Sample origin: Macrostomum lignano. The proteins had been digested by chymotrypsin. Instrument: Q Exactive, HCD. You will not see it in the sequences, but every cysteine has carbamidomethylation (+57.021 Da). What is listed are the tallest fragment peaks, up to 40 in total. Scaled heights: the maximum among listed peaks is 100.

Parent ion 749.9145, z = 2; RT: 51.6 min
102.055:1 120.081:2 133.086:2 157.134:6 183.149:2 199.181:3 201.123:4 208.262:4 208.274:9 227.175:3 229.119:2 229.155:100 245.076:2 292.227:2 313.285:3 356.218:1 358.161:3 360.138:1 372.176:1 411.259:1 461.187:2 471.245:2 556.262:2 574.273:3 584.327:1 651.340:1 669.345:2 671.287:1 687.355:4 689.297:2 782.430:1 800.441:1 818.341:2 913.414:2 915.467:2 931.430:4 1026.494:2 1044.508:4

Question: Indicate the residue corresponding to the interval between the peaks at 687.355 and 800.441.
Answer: The spacing comes out at 113.086. That corresponds to leucine or isoleucine (L/I), residue mass 113.084.

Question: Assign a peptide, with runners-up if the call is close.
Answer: IITTEELDELIPL
Confidence: very high, 99%
Other candidates: none

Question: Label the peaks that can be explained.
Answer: [(102.06, "imm(E)"), (199.18, "a2"), (201.12, "internal-LD-CO"), (227.18, "b2"), (229.12, "internal-LD"), (229.16, "y2"), (245.08, "internal-DE"), (356.22, "internal-ELI"), (358.16, "internal-ELD"), (360.14, "internal-TEE"), (372.18, "internal-EEL"), (411.26, "b4-H2O"), (461.19, "internal-TTEE"), (471.25, "internal-LDEL"), (669.35, "b6-H2O"), (687.36, "b6"), (782.43, "b7-H2O"), (800.44, "b7"), (915.47, "b8"), (1026.49, "b9-H2O"), (1044.51, "b9")]

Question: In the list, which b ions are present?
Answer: b2, b6, b7, b8 and b9.

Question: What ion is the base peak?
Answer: Ion: y2. m/z: 229.155. Corresponds to the last 2 residues (PL), charge 1+.